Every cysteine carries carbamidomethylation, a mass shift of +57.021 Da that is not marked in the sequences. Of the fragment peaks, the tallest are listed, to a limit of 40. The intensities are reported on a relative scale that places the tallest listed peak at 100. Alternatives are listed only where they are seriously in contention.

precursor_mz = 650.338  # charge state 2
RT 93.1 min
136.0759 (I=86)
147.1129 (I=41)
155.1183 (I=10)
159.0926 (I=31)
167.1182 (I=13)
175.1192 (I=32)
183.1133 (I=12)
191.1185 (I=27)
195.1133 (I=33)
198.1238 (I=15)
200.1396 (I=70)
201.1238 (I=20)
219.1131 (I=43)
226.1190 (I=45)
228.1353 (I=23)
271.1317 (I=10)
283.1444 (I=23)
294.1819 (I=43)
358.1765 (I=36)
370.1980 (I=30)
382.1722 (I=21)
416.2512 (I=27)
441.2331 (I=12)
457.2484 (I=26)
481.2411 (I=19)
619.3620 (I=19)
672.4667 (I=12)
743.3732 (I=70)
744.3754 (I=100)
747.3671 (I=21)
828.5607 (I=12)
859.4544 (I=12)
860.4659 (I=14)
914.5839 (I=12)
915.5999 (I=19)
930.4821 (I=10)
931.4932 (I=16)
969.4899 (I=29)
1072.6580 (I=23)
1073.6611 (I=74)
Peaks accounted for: y1 +K 147.1129, y6 743.3732, b2 +FA 219.1131, a2 191.1185, Imm-W 159.0926
Leading candidate: FAIPQPPESWK
Assignment confidence: 0.90
Elemental formula: C63H90N14O16 | Calculated monoisotopic mass: 1298.6659 Da | Organism: Bombyx mori | Residues whose order the peaks leave open: F1-A2, I3-Q5, P6-W10

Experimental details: Sample organism: Bombyx mori. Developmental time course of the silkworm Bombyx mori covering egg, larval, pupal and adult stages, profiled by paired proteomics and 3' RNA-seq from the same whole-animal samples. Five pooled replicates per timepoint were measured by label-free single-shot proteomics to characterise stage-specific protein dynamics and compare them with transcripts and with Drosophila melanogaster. Sample details: material: whole animal; time: egg, freshly laid (white); stage: egg. enzyme=trypsin. Fragmentation: HCD; instrument: Orbitrap Exploris 480.